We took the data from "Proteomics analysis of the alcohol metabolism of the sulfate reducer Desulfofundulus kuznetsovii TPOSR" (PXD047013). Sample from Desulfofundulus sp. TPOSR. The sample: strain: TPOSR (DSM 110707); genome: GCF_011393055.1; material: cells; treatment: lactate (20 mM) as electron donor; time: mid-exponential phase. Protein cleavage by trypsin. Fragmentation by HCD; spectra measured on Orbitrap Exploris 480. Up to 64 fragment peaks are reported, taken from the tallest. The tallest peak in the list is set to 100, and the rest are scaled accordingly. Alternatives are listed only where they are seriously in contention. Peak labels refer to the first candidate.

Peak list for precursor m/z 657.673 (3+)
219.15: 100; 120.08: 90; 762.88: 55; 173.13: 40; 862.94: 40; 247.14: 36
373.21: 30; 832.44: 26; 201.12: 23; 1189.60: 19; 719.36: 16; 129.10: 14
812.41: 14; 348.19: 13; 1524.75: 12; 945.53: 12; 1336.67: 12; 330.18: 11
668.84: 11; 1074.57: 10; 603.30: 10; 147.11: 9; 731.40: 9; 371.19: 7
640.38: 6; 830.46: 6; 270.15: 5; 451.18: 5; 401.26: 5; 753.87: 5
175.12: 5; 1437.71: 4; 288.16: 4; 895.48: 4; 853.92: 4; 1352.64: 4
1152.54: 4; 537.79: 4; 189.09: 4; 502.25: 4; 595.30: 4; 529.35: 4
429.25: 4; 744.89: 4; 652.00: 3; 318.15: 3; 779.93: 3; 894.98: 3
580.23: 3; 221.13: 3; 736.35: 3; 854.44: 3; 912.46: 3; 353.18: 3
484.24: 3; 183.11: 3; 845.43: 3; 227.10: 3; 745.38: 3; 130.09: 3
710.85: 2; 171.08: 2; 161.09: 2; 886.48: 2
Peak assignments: 120.08 [immonium F], 129.10 [y1-H2O], 130.09 [y1-NH3], 147.11 [y1], 161.09 [internal-ST-CO], 171.08 [internal-ST-H2O], 173.13 [internal-VT-CO], 183.11 [internal-VT-H2O], 189.09 [internal-ST], 201.12 [internal-VT], 219.15 [a2], 227.10 [internal-EP], 247.14 [b2], 270.15 [internal-TVS-H2O], 288.16 [internal-TVS], 330.18 [b3-H2O], 348.19 [b3], 373.21 [y3], 429.25 [b4-H2O], 451.18 [internal-STFD], 484.24 [y4-H2O], 502.25 [y4], 537.79 [y9^2], 595.30 [y10^2], 603.30 [y5], 652.00 [precursor-NH3^3], 668.84 [y11^2], 710.85 [y12-NH3^2], 719.36 [y12^2], 731.40 [y6], 753.87 [y13-H2O^2], 762.88 [y13^2], 812.41 [y14^2], 832.44 [y7], 853.92 [y15-H2O^2], 862.94 [y15^2], 945.53 [y8], 1074.57 [y9], 1189.60 [y10], 1336.67 [y11], 1437.71 [y12], 1524.75 [y13]
Peptide call: FVTVSTFDEITKTEPEK
Est. probability: 99%
Not ruled out: none found
Modified residues: none
Formula: C89H139N19O31
Bond coverage: 14 of 16
Measured neutral mass: 1969.997 Da